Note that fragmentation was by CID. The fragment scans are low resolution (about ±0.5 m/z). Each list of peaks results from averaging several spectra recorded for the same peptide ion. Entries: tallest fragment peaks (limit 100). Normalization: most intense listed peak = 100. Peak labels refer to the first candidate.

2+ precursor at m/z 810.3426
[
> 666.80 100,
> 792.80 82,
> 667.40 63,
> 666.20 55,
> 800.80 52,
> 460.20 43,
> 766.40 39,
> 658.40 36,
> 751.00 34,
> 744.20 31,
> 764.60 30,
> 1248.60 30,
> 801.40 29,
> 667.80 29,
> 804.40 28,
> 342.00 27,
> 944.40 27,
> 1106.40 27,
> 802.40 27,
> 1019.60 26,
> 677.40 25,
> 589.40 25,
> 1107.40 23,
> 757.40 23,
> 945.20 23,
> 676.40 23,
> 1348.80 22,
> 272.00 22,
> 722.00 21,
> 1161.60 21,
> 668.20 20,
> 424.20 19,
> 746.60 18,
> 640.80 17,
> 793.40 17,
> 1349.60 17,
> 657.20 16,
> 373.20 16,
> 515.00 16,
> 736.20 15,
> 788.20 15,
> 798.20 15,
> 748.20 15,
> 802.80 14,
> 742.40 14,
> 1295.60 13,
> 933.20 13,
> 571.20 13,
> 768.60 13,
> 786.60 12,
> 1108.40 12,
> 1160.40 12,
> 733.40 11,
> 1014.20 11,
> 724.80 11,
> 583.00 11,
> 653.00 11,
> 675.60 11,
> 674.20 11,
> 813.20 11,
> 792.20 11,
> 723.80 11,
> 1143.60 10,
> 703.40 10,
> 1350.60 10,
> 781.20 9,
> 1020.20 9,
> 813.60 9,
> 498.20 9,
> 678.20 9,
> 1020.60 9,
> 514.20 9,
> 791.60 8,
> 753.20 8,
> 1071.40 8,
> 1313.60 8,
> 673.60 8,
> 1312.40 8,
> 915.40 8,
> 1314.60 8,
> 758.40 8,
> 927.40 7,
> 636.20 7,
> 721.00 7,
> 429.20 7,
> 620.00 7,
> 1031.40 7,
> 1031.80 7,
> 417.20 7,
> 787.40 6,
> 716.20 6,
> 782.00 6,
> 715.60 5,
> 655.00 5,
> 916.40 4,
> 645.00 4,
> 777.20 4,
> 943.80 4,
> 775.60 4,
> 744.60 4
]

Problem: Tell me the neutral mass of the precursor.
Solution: 1618.671 Da, obtained as 2 × (m/z − 1.00728).

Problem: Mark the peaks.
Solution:
mz,ion
272.00,y2
373.20,y3
460.20,y4
589.40,y5
676.40,y6
804.40,y7
1019.60,y9
1106.40,y10
666.80,y12^2+
514.20,b5
944.40,b9
1031.40,b10
1160.40,b11
915.40,y8-NH3
927.40,b9-NH3
801.40,parent-H2O^2+
1107.40,y10 isotope

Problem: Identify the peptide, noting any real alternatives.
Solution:
1. DGDPESSQQSESTPR - 0.99

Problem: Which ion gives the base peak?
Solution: The ion y12^2+ accounts for m/z 666.80: the last 12 residues (PESSQQSESTPR), charge 2+.

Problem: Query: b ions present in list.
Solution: b5, b9, b10 and b11.

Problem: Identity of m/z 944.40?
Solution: m/z 944.40 represents b9, namely the first 9 residues (DGDPESSQQ), charge 1+.